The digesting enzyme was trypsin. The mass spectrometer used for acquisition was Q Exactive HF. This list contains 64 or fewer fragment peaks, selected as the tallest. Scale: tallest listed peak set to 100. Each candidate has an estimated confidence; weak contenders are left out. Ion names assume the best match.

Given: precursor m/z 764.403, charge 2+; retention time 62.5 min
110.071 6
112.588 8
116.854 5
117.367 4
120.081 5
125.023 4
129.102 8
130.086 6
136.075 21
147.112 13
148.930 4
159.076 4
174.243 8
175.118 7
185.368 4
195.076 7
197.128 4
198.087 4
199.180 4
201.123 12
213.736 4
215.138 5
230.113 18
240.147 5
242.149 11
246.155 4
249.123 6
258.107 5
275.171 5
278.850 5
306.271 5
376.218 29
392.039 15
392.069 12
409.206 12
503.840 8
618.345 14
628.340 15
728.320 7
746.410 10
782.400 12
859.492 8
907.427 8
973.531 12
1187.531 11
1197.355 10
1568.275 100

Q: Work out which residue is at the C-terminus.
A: Lysine, written K.

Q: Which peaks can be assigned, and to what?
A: 376.22 is y3, 618.35 is y5, 147.11 is y1, 973.53 is y8, 409.21 is b4-18, 782.40 is b7, 746.41 is y6, 129.10 is y1-18, 859.49 is y7, 195.08 is b2-18, 130.09 is y1-17, 275.17 is y2

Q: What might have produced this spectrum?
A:
- [Gln->pyro-Glu]-QTLTQNIQEITQK - very strong

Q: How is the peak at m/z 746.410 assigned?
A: At m/z 746.410: y6, corresponding to the last 6 residues (QEITQK), charge 1+.